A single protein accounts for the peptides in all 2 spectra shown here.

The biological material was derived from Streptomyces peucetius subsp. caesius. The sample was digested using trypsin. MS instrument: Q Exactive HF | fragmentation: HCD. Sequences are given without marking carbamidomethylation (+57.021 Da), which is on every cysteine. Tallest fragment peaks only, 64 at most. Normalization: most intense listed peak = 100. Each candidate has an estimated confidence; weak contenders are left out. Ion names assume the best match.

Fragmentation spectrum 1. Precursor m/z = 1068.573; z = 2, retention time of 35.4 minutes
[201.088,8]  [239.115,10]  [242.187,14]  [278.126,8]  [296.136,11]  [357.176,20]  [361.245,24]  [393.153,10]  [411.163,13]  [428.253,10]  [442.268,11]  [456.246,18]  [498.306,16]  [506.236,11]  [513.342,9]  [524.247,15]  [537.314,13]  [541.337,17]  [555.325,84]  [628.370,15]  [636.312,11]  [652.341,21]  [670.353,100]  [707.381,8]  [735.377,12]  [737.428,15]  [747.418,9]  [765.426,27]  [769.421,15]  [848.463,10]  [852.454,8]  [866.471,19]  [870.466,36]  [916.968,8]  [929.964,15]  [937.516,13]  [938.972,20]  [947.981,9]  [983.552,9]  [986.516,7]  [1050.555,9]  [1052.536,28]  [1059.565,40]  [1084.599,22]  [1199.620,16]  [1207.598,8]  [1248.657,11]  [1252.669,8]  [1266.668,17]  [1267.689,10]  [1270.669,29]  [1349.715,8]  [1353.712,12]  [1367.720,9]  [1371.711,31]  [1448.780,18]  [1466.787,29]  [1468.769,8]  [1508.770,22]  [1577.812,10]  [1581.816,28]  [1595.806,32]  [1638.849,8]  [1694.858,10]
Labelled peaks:
m/z 361.25: y3 +TIK
m/z 498.31: y4 +H
m/z 555.33: y5 +G
m/z 670.35: y6 +D
m/z 769.42: y7 +V
m/z 870.47: y8 +T
m/z 983.55: y9 +I
m/z 1084.60: y10 +T
m/z 1199.62: y11 +D
m/z 1270.67: y12 +A
m/z 1371.71: y13 +T
m/z 1508.77: y14 +H
m/z 1595.81: y15 +S
m/z 1694.86: y16 +V
m/z 947.98: y18^2 +AE
m/z 242.19: b2 +LK
m/z 442.27: b4 +AE
m/z 541.34: b5 +V
m/z 628.37: b6 +S
m/z 765.43: b7 +H
m/z 866.47: b8 +T
m/z 937.52: b9 +A
m/z 1052.54: b10 +D
m/z 1266.67: b12 +TI
m/z 1367.72: b13 +T
m/z 1466.79: b14 +V
m/z 1581.82: b15 +D
m/z 1638.85: b16 +G
m/z 938.97: b18^2 +HT
m/z 537.31: y5-H2O
m/z 652.34: y6-H2O
m/z 852.45: y8-H2O
m/z 1353.71: y13-H2O
m/z 747.42: b7-H2O
m/z 848.46: b8-H2O
m/z 1248.66: b12-H2O
m/z 1349.72: b13-H2O
m/z 1448.78: b14-H2O
m/z 929.96: b18-H2O^2
m/z 986.52: b19-H2O^2
m/z 513.34: a5
m/z 737.43: a7
m/z 1059.57: prec-H2O^2
m/z 201.09: internal AE
m/z 239.12: internal HT
m/z 278.13: internal GHT-H2O
m/z 296.14: internal GHT
m/z 411.16: internal DGHT
m/z 428.25: internal KAEV
First choice: LKAEVSHTADTITVDGHTIK
Confidence: 98%

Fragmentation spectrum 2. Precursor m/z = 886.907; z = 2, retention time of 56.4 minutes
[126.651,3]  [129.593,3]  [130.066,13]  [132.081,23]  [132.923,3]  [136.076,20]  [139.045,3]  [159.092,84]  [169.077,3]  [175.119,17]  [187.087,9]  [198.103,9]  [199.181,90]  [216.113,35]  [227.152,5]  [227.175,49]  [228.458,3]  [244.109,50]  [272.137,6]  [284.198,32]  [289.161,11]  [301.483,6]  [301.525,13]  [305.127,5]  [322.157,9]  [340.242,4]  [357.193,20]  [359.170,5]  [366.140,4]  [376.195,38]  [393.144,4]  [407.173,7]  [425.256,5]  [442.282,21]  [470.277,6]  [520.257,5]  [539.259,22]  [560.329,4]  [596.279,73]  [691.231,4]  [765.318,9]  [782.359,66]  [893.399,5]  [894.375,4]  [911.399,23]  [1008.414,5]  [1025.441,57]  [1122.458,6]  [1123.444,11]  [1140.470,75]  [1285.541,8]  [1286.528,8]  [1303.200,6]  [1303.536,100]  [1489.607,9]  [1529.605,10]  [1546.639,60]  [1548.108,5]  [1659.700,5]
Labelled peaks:
m/z 175.12: y1 +R
m/z 289.16: y2 +N
m/z 376.20: y3 +S
m/z 539.26: y4 +Y
m/z 596.28: y5 +G
m/z 782.36: y6 +W
m/z 911.40: y7 +E
m/z 1025.44: y8 +N
m/z 1140.47: y9 +D
m/z 1303.54: y10 +Y
m/z 1489.61: y11 +W
m/z 1546.64: y12 +G
m/z 227.18: b2 +IL
m/z 284.20: b3 +G
m/z 470.28: b4 +W
m/z 272.14: y2-NH3
m/z 359.17: y3-NH3
m/z 893.40: y7-H2O
m/z 894.38: y7-NH3
m/z 1008.41: y8-NH3
m/z 1122.46: y9-H2O
m/z 1123.44: y9-NH3
m/z 1529.61: y12-NH3
m/z 199.18: a2
m/z 442.28: a4
m/z 216.11: internal GW-CO
m/z 244.11: internal GW
m/z 357.19: internal LGW
m/z 393.14: internal YDN
m/z 407.17: internal GWY
m/z 520.26: internal LGWY
m/z 136.08: Imm-Y
m/z 159.09: Imm-W
First choice: ILGWYDNEWGYSNR
Confidence: 99%

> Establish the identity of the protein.
Type I glyceraldehyde-3-phosphate dehydrogenase (gap, A0ABY6I3E6).

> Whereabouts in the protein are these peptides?
LKAEVSHTADTITVDGHTIK (55-74), ILGWYDNEWGYSNR (311-324).

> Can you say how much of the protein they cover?
Coverage = 34/336 residues = 10%.